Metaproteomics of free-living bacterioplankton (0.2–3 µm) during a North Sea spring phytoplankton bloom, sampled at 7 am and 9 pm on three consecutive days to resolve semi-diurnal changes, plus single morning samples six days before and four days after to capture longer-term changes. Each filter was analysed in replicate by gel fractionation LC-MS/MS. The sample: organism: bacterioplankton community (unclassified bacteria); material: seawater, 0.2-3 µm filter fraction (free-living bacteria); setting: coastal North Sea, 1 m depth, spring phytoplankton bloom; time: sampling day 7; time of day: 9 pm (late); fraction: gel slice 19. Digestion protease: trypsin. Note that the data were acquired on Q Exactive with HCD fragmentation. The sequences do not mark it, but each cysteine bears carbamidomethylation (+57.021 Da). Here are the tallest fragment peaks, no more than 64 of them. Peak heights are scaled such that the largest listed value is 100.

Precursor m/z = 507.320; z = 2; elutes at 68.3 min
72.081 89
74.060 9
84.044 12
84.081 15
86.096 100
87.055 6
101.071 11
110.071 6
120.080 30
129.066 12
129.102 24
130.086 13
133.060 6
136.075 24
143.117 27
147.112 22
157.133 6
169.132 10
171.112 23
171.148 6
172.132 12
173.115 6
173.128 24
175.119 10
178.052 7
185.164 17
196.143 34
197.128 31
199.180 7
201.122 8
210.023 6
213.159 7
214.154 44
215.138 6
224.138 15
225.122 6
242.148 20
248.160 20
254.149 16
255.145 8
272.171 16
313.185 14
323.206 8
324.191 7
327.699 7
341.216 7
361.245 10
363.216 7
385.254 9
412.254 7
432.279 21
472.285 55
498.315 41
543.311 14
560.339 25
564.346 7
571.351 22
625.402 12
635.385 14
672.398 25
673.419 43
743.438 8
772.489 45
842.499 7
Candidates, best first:
1) QIVLQALTK	0.99
Modified residues: none | Explained intensity: 61% | Cleavages seen: 7 of 8 | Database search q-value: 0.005 | Precursor neutral mass: 1012.625 Da | Order not shown by the fragments: Q1-I2
Peak assignments: y1 at 147.112 | y2 at 248.160 | y3 at 361.245 | y4 at 432.279 | y5 at 560.339 | y6 at 673.419 | y7 at 772.489 | b2 at 242.148 | b3 at 341.216 | y1-H2O at 129.102 | y1-NH3 at 130.086 | y5-NH3 at 543.311 | b2-H2O at 224.138 | b2-NH3 at 225.122 | b3-H2O at 323.206 | b3-NH3 at 324.191 | b5-H2O at 564.346 | b6-H2O at 635.385 | a1 at 101.071 | a2 at 214.154 | p-H2O^2 at 498.315 | int IV-CO at 185.164 | int LT-H2O at 197.128 | int IV at 213.159 | int LT at 215.138 | int LQA at 313.185 | int VLQA at 412.254 | immonium V at 72.081 | immonium T at 74.060 | immonium Q-NH3 at 84.044 | immonium K-NH3 at 84.081 | immonium L/I at 86.096